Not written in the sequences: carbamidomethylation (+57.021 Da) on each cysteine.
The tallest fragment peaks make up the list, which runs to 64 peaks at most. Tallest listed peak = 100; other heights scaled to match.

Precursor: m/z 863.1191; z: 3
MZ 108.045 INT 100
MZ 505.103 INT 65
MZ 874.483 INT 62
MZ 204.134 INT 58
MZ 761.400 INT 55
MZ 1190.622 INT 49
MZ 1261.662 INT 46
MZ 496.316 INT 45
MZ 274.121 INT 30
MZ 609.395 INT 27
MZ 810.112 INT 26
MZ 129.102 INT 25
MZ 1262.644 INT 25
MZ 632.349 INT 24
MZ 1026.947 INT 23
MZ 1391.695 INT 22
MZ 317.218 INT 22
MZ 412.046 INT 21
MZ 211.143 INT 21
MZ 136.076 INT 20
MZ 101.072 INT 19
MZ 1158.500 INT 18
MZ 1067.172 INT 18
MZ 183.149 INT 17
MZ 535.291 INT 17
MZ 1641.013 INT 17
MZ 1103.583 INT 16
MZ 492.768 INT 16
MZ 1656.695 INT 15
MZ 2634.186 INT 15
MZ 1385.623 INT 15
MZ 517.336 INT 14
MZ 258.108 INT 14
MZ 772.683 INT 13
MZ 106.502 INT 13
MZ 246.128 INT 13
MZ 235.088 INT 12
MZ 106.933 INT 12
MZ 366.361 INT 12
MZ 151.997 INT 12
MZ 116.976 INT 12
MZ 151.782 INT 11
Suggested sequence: LPLTALAQNM(ox)QEASTQLEDSLLGK
How sure: 0.90
PTMs: oxidation on M10
Chemical formula: C110H187N29O40S
Calculated mass: 2586.3211 Da
Mass error: +5.6 ppm
Intensity explained: 47%
From protein: Rho GTPase-activating protein 17 (ARHGAP17, Q68EM7)
Species: Homo sapiens
Neutral mass: 2586.335 Da
Matched peaks:
- 101.07: imm. Q
- 129.10: y1-H2O
- 183.15: a2
- 204.13: y2
- 211.14: b2
- 258.11: internal-QE
- 317.22: y3
- 492.77: y9-H2O²⁺
- 496.32: b5
- 517.34: y5
- 609.40: b6
- 761.40: y7
- 874.48: y8
- 1103.58: y10
- 1190.62: y11
- 1261.66: y12

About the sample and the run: Sample origin: Homo sapiens. Sample conditions: fraction: 08. Protease used: trypsin. Precursors were fragmented using HCD.